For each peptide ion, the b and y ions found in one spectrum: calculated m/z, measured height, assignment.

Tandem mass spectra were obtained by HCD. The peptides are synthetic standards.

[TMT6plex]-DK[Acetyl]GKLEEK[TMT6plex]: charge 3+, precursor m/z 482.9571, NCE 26
350.7132	77	b4^2+
374.2261	3	y4^2+
376.2757	52	y1
407.2552	28	b5^2+
471.7765	24	b6^2+
505.3183	100	y2
536.2978	6	b7^2+
634.3609	51	y3
700.4191	7	b4
747.4450	26	y4
813.5032	2	b5

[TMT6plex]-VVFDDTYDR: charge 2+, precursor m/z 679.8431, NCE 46
175.1190	100	y1
290.1459	7	y2
329.2386	54	b1
428.3070	31	b2
453.2092	6	y3
554.2569	30	y4
575.3754	8	b3
669.2839	12	y5
690.4024	16	b4
784.3108	2	y6
805.4293	20	b5
931.3792	2	y7
1030.4476	1	y8

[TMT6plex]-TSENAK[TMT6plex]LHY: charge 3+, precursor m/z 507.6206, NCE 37
182.0812	8	y1
319.1401	16	y2
331.2179	3	b1
418.2499	5	b2
432.2242	1	y3
545.3188	100	b6^2+
547.2925	11	b3
601.8609	40	b7^2+
661.3354	14	b4
670.3903	1	b8^2+
732.3726	4	b5
789.4821	1	y4

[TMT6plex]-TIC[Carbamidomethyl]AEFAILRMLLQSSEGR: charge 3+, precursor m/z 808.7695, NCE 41
175.1190	78	y1
232.1404	67	y2
331.2179	41	b1
444.3019	28	b2
448.2150	8	y4
535.2471	16	y5
604.3326	29	b3
663.3057	10	y6
675.3697	33	b4
702.8972	12	b10^2+
768.4174	8	b11^2+
776.3897	33	y7
804.4123	100	b5
810.9481	21	y14^2+
824.9595	11	b12^2+
875.4694	7	y15^2+
881.5015	10	b13^2+
889.4738	23	y8
951.4807	38	b6
991.0034	11	y17^2+
1020.5143	32	y9
1022.5178	43	b7
1125.5948	8	b18^2+
1135.6019	27	b8
1248.6859	6	b9

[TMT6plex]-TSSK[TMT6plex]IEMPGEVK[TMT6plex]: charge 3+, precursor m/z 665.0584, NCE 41
331.2179	17	b1
376.2757	64	y1
379.7341	4	y5^2+
418.2499	10	b2
431.7736	30	b4^2+
475.3441	35	y2
488.3156	19	b5^2+
505.2820	9	b3
552.8369	93	b6^2+
618.3571	21	b7^2+
661.4082	27	y4
666.8835	2	b8^2+
695.3942	8	b9^2+
744.9467	2	y9^2+
758.4610	100	y5
759.9155	15	b10^2+
788.4626	3	y10^2+
809.4498	3	b11^2+
831.9787	5	y11^2+
862.5399	9	b4
889.5015	20	y6
975.6239	6	b5
1018.5441	12	y7
1104.6665	20	b6
1131.6281	7	y8
1235.7070	8	b7
1518.8239	3	b10

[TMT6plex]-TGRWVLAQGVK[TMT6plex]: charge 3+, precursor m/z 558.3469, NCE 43
238.1757	2	y2^2+
272.6739	67	b3^2+
330.7157	1	y4^2+
331.2179	11	b1
365.7135	16	b4^2+
376.2757	100	y1
388.2393	11	b2
415.2477	20	b5^2+
471.7898	21	b6^2+
475.3441	21	y2
507.3083	15	b7^2+
532.3656	73	y3
544.3405	11	b3
571.3376	19	b8^2+
599.8483	22	b9^2+
643.4008	23	y9^2+
649.3826	5	b10^2+
660.4242	20	y4
671.9115	3	y10^2+
730.4198	3	b4
731.4613	31	y5
829.4882	6	b5
844.5453	13	y6
942.5723	6	b6
943.6138	4	y7
1013.6094	6	b7
1129.6931	3	y8
1141.6680	4	b8
1198.6895	4	b9
1297.7578	2	b10

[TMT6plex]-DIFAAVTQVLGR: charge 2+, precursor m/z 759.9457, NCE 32
175.1190	30	y1
232.1404	11	y2
345.1971	100	b1
444.2929	7	y4
458.2812	67	b2
572.3515	8	y5
605.3496	46	b3
673.3992	24	y6
676.3867	40	b4
747.4238	50	b5
772.4676	20	y7
843.5047	36	y8
846.4922	44	b6
914.5418	44	y9
947.5400	14	b7
1061.6102	63	y10
1075.5985	14	b8
1174.6942	56	y11
1287.7510	5	b10
1344.7725	7	b11

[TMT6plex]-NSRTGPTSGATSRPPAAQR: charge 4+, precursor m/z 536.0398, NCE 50
175.1190	79	y1
271.6559	13	y5^2+
294.1768	13	b3^2+
303.1775	8	y2
320.1823	12	y6^2+
344.2131	32	b1
344.7006	2	b4^2+
373.2113	14	b5^2+
374.2146	15	y3
421.7377	2	b6^2+
431.2452	24	b2
441.7488	3	y8^2+
445.2518	24	y4
466.2479	4	y14^3+
472.2616	4	b7^2+
485.2551	3	y15^3+
492.2727	5	y9^2+
501.6006	6	b13^3+
515.7776	11	b8^2+
527.7913	3	y10^2+
542.3045	72	y5
544.2883	42	b9^2+
556.3020	8	y11^2+
566.3024	20	b15^3+
579.8069	20	b10^2+
587.3463	2	b3
589.9815	1	b16^3+
599.8180	10	y12^2+
630.3307	7	b11^2+
639.3573	100	y6
650.3419	8	y13^2+
656.3467	3	b18^3+
673.8467	4	b12^2+
698.8682	3	y14^2+
727.3790	6	y15^2+
745.4154	2	b5
777.9028	3	y16^2+
899.4694	3	y18^2+
943.5159	1	b7
1030.5479	2	b8
1087.5693	4	b9
1158.6064	2	b10